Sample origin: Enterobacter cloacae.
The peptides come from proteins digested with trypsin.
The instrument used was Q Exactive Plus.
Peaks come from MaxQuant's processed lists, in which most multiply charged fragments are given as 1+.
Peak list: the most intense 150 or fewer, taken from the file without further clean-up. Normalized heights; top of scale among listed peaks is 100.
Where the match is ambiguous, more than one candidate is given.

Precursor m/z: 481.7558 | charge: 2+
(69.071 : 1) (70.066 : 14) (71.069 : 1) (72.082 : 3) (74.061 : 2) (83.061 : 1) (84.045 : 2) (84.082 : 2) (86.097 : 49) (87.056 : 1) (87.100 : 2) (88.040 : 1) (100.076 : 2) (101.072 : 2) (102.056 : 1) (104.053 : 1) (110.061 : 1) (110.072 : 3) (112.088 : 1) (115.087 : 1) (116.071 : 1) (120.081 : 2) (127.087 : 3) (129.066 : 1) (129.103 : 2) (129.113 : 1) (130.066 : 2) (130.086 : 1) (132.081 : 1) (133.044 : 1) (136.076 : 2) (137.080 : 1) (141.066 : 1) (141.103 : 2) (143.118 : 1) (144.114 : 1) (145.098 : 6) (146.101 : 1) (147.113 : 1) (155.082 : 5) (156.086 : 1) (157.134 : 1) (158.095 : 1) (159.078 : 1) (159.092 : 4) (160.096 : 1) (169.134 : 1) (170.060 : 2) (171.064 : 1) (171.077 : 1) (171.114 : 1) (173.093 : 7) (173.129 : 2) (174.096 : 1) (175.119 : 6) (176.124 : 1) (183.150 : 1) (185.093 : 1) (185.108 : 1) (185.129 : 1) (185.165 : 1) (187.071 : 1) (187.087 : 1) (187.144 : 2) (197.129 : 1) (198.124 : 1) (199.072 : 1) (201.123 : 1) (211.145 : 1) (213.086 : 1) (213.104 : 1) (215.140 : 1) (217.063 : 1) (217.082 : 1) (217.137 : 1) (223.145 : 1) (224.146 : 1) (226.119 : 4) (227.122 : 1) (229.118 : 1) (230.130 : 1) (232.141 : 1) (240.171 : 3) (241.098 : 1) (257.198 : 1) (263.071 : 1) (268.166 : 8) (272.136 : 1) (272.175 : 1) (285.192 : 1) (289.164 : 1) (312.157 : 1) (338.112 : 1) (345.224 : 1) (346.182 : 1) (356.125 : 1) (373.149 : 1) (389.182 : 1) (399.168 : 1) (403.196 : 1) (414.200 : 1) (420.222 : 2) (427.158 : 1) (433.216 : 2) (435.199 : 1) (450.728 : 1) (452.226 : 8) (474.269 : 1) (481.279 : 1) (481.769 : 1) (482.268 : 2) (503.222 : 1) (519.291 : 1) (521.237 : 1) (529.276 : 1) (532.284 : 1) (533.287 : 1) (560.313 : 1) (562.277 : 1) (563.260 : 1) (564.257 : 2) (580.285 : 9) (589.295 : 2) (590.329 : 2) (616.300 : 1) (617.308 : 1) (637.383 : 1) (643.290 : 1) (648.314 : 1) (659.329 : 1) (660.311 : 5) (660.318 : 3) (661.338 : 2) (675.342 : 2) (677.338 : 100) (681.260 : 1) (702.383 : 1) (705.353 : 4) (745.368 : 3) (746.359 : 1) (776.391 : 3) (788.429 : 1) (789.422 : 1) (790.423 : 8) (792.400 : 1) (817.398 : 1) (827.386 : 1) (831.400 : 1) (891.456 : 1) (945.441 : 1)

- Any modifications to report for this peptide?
  None to report.

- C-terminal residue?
  Arginine, i.e. R.

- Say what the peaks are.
  70.066	Imm-P
71.069	Imm-P 13C
74.061	Imm-T
84.045	Imm-Q-NH3
86.097	Imm-L/I
87.056	Imm-N
87.100	Imm-L/I 13C
101.072	Imm-Q
112.088	Imm-R-NH3
129.113	Imm-R
136.076	Imm-Y
137.080	Imm-Y 13C
145.098	a2
146.101	a2 13C
155.082	b2-H2O
156.086	b2-H2O 13C
158.095	y1-NH3
173.093	b2
174.096	b2 13C
175.119	y1
176.124	y1 13C
183.150	int(LP-CO)
187.144	int(TL-CO)
197.129	int(TL-H2O)
198.124	int(PQ-CO)
211.145	int(LP)
215.140	int(TL)
226.119	int(PQ)
227.122	int(PQ) 13C
268.166	b3-H2O
272.136	y2-NH3
289.164	y2
389.182	int(PQY)
435.199	y3-NH3
452.226	y3
503.222	int(PQYN)
562.277	y4-H2O
563.260	y4-NH3
580.285	y4
660.311	y5-NH3
677.338	y5
790.423	y6

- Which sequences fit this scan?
  ATLPQYNR (prob. 99%)

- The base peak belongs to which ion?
  For m/z 677.338, the assignment is y5: the last 5 residues (PQYNR), charge 1+.